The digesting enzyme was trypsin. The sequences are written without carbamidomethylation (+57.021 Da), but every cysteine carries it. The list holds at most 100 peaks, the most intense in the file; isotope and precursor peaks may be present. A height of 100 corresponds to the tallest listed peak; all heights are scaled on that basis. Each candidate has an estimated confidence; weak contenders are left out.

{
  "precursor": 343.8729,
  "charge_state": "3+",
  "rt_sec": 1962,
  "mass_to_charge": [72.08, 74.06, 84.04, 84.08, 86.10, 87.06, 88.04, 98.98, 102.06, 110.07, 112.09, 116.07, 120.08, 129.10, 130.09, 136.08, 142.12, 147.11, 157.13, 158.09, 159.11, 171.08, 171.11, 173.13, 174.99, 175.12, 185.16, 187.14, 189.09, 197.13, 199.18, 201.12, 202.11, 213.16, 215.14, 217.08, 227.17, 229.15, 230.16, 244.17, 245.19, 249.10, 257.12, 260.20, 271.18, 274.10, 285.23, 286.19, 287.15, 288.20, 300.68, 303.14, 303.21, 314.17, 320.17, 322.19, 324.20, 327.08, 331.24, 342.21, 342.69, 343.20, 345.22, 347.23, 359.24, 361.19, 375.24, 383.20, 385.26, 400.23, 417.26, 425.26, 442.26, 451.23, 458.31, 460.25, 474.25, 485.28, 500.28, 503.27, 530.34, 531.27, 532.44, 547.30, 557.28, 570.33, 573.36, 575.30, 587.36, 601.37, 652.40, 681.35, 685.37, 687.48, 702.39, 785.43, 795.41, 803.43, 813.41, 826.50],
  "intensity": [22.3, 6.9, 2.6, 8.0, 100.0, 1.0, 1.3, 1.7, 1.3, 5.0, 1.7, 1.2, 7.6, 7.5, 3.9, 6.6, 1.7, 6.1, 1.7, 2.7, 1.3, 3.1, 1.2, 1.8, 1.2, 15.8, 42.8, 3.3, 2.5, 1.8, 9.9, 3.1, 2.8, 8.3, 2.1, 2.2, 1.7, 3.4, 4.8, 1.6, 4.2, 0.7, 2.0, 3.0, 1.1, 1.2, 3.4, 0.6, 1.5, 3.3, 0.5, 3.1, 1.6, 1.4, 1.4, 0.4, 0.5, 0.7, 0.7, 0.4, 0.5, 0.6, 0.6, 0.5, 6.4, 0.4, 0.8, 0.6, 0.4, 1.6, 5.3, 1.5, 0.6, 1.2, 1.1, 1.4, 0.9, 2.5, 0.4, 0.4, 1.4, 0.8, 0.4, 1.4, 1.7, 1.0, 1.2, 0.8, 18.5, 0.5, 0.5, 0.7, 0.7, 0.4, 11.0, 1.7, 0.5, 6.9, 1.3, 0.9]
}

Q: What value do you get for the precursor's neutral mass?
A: 1028.597 Da, where the mass equals 3 times (m/z − 1.00728).

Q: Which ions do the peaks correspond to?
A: 175.12 y1, 303.21 y2, 417.26 y3, 530.34 y4, 587.36 y5, 702.39 y6, 803.43 y7, 227.17 b2, 158.09 y1-NH3, 286.19 y2-NH3, 400.23 y3-NH3, 570.33 y5-NH3, 685.37 y6-NH3, 785.43 y7-H2O, 199.18 a2, 171.11 int(GL), 187.14 int(LT-CO), 189.09 int(TD-CO), 197.13 int(LT-H2O), 215.14 int(LT), 217.08 int(TD), 274.10 int(TDG), 74.06 imm. T, 84.08 imm. K-NH3, 86.10 imm. L/I, 87.06 imm. N, 88.04 imm. D, 112.09 imm. R-NH3

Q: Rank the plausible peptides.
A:
1. LLTDGLNKR [0.99]

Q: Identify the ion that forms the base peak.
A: For m/z 86.10, the assignment is imm. L/I: the immonium ion of leucine or isoleucine.

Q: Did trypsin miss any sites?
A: 1, C-terminal to K8.

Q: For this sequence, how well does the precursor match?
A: theoretical_mz=343.8732; error=-0.9 ppm.